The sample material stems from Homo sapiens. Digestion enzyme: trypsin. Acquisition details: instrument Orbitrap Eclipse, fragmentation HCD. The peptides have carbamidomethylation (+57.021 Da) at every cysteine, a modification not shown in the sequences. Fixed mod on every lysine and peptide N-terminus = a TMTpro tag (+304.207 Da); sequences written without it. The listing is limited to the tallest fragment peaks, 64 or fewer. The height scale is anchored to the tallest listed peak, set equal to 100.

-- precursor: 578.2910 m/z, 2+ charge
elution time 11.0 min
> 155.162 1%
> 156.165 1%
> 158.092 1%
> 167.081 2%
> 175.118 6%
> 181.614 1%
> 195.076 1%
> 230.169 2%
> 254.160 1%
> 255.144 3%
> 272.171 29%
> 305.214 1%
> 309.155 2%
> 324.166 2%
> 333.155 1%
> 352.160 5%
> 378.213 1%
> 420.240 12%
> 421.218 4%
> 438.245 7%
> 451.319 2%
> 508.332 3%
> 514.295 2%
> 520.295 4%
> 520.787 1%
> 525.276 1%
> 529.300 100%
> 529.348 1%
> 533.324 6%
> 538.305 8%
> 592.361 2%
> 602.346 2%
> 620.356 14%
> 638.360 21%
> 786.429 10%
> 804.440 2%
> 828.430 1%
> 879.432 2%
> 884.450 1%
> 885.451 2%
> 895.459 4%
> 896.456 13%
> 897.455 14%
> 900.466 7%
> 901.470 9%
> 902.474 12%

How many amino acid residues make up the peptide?
It has 7 residues.

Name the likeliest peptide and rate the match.
ISDPS[+79.9663]PR
How sure: very likely
Runners-up: IDSPS[+79.9663]PR (long shot)

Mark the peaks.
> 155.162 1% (unknown)
> 156.165 1% (unknown)
> 158.092 1% (y(1)-NH3)
> 167.081 2% (unknown)
> 175.118 6% (y(1))
> 181.614 1% (unknown)
> 195.076 1% (unknown)
> 230.169 2% (unknown)
> 254.160 1% (y(2)-H2O)
> 255.144 3% (y(2)-NH3)
> 272.171 29% (y(2))
> 305.214 1% (intact tag)
> 309.155 2% (unknown)
> 324.166 2% (unknown)
> 333.155 1% (unknown)
> 352.160 5% (unknown)
> 378.213 1% (unknown)
> 420.240 12% (unknown)
> 421.218 4% (unknown)
> 438.245 7% (y(4)-H3PO4)
> 451.319 2% (unknown)
> 508.332 3% (unknown)
> 514.295 2% (unknown)
> 520.295 4% (unknown)
> 520.787 1% (unknown)
> 525.276 1% (unknown)
> 529.300 100% (parent-H3PO4^2+)
> 529.348 1% (unknown)
> 533.324 6% (unknown)
> 538.305 8% (unknown)
> 592.361 2% (a(3))
> 602.346 2% (b(3)-H2O)
> 620.356 14% (b(3))
> 638.360 21% (unknown)
> 786.429 10% (b(5)-H3PO4)
> 804.440 2% (unknown)
> 828.430 1% (unknown)
> 879.432 2% (unknown)
> 884.450 1% (unknown)
> 885.451 2% (unknown)
> 895.459 4% (unknown)
> 896.456 13% (unknown)
> 897.455 14% (unknown)
> 900.466 7% (unknown)
> 901.470 9% (unknown)
> 902.474 12% (unknown)

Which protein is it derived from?
Sperm microtubule associated protein 2-like (SPMAP2L, P0DJG4), residues 300 to 306.

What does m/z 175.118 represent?
Identity of m/z 175.118: y(1) - the last residue (R), charge 1+.

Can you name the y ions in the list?
y1 and y2.

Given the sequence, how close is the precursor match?
Calc. m/z 578.2901, error +1.5 ppm.